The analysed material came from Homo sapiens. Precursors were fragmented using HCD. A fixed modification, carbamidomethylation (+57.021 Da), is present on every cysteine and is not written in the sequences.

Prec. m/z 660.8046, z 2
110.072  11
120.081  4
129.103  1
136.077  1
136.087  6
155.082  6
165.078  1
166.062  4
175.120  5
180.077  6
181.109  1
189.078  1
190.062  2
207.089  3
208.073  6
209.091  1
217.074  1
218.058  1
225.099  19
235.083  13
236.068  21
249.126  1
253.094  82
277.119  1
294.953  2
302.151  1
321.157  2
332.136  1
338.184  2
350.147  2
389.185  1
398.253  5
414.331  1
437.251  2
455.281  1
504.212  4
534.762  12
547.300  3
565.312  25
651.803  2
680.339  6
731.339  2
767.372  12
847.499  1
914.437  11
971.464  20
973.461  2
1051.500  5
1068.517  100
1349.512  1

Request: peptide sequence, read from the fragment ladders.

The precursor at m/z 660.8046 with charge 2+ has a neutral mass of 1319.595 Da.

y ladder (C-terminus first), start = water + proton (19.018):
y1 175.120: +156.102 = R
y2 338.184: +163.064 = Y
y3 437.251: +99.067 = V
y4 565.312: +128.061 = Q
y5 680.339: +115.027 = D
y6 767.372: +87.033 = S
y7 914.437: +147.065 = F
y8 971.464: +57.027 = G
y9 1068.517: +97.053 = P
Taking the last y ion from MH+ leaves 252.08 = a gap that could be D + H

b series, N-terminal residue first, counted from a proton (1.007):
b2 253.094: +252.087 = a gap that could be D + H
b3 350.147: +97.053 = P

Result: <gap 252.087>PGFSDQVYR, incomplete where a mass is shown.

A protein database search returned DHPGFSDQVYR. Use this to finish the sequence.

252.087 = DH (calculated 252.086)
Whole peptide: calculated 1319.589 Da, measured 1319.595.

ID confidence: 0.99
Fragment matches: 110.072 is imm H, 120.081 is imm F, 136.077 is imm Y, 155.082 is internal PG, 175.120 is y1, 225.099 is a2, 235.083 is b2-H2O, 253.094 is b2, 302.151 is internal PGF, 321.157 is y2-NH3, 332.136 is b3-H2O, 338.184 is y2, 350.147 is b3, 389.185 is internal PGFS, 437.251 is y3, 504.212 is internal PGFSD, 534.762 is y9++, 547.300 is y4-H2O, 565.312 is y4, 651.803 is parent-H2O++, 680.339 is y5, 767.372 is y6, 914.437 is y7, 971.464 is y8, 1068.517 is y9